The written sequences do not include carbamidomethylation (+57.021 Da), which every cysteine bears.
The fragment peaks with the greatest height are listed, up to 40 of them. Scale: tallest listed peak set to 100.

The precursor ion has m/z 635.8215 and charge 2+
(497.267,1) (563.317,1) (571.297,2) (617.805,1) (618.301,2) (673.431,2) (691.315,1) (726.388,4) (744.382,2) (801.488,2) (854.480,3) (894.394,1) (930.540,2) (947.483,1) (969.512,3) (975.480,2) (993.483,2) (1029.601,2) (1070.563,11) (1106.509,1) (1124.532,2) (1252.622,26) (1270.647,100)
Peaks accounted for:
y5 563.317
y6 +Y 726.388
y7 +K 854.480
y8 +D 969.512
y9 +T 1070.563
y10++ +A 571.297
b9 993.483
b10 +M 1124.532
b9-H2O 975.480
b10-H2O 1106.509
Best candidate: EATDKYIATMK [0.99]
Mass error: +0.8 ppm
Matched intensity: 18%
Bonds covered: 8 of 10
Neutral mass: 1269.628 Da
Order not shown by the fragments: I7-T9

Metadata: The sample is from Phytophthora nicotianae. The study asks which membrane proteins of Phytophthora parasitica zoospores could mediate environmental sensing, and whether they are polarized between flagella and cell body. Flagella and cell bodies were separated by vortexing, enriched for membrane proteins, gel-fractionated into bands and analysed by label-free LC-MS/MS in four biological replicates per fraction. The sample: material: zoospore flagella membrane fraction; time: zoospore stage; medium: V8 liquid medium, then 2% water agar for 7 days, zoospores released in water; extract: membrane-enriched (Mem-PER), SDS-PAGE gel band in-gel tryptic digest. Protein cleavage by trypsin. For these measurements the instrument was timsTOF Pro.